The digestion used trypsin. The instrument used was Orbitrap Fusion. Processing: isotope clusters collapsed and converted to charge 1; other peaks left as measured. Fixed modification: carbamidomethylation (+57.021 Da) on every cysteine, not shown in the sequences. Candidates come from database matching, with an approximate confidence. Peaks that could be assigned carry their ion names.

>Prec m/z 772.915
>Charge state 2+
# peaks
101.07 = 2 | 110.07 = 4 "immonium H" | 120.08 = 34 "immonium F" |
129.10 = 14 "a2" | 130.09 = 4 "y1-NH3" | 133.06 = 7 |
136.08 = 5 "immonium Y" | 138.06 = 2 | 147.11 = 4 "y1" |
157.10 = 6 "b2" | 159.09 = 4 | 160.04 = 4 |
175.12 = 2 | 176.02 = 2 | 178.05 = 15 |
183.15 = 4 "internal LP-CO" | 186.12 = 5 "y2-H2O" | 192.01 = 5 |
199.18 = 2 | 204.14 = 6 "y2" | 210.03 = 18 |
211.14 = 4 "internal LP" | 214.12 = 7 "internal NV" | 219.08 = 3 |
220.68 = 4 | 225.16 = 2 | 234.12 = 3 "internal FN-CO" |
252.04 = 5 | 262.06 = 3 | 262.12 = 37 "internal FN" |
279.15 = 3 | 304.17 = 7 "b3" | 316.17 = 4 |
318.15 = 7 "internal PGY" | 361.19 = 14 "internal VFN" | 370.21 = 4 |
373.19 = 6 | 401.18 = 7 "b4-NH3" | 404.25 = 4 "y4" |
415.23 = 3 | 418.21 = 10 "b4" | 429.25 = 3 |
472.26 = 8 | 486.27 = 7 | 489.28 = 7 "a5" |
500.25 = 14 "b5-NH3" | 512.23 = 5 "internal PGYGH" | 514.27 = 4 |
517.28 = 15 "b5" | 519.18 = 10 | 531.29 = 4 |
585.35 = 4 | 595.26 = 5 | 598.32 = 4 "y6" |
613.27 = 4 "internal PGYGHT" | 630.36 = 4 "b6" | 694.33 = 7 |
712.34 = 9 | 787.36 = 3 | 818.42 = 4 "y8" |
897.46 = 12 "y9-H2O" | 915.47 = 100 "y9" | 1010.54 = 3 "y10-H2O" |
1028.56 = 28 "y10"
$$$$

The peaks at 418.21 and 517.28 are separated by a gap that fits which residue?
Gap 99.07: valine (V), residue mass 99.07.

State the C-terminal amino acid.
Lysine, K.

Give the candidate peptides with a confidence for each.
GVFNVLPGYGHTVGK
Confidence: 0.99

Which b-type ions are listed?
b2, b3, b4, b5 and b6.

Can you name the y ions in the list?
y1, y2, y4, y6, y8, y9 and y10.

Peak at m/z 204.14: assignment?
The ion y2 accounts for m/z 204.14: the last 2 residues (GK), charge 1+.